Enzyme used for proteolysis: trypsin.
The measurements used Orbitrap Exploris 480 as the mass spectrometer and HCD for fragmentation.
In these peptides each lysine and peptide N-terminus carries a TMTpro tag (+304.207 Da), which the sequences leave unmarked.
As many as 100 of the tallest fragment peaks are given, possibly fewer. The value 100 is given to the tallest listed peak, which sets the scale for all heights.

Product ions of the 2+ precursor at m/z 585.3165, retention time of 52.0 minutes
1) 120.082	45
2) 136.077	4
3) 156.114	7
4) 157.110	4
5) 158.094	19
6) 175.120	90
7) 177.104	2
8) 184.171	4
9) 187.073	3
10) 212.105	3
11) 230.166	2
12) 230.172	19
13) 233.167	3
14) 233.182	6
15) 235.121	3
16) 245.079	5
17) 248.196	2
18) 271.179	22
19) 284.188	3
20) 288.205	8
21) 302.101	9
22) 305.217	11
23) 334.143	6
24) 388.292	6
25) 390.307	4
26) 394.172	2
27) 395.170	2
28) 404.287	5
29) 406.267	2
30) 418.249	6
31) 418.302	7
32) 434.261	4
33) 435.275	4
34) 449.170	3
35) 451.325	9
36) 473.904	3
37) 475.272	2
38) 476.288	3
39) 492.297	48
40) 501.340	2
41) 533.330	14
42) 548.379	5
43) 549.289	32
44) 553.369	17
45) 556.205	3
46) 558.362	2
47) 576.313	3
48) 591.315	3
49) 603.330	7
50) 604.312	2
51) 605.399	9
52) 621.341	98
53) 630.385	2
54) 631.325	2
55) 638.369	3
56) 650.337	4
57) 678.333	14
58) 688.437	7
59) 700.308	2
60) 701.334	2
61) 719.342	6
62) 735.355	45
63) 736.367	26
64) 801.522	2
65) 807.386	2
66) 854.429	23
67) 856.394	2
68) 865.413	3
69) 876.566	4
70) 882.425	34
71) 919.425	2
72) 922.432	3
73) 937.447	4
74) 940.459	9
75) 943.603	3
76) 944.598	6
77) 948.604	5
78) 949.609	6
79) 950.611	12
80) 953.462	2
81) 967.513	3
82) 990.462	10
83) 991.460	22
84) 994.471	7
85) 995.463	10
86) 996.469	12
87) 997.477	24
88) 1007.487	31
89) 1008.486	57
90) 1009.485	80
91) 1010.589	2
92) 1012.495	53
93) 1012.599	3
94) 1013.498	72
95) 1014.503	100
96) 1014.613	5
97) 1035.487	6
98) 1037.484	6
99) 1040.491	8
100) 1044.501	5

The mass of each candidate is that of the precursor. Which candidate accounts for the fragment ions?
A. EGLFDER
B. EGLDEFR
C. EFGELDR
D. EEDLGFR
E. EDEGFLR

E, namely EDEGFLR.

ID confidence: 99%
Annotated peaks: 175.12 is y1, 288.21 is y2, 435.28 is y3, 492.30 is y4, 621.34 is y5, 736.37 is y6, 434.26 is b1, 549.29 is b2, 678.33 is b3, 735.36 is b4, 882.43 is b5, 157.11 is y1-H2O, 158.09 is y1-NH3, 271.18 is y2-NH3, 418.25 is y3-NH3, 475.27 is y4-NH3, 603.33 is y5-H2O, 604.31 is y5-NH3, 719.34 is y6-NH3, 406.27 is a1, 650.34 is a3, 854.43 is a5, 576.31 is p-H2O^2, 302.10 is internal DEG, 334.14 is internal EGF, 449.17 is internal DEGF, 120.08 is Imm-F, 305.22 is tag ion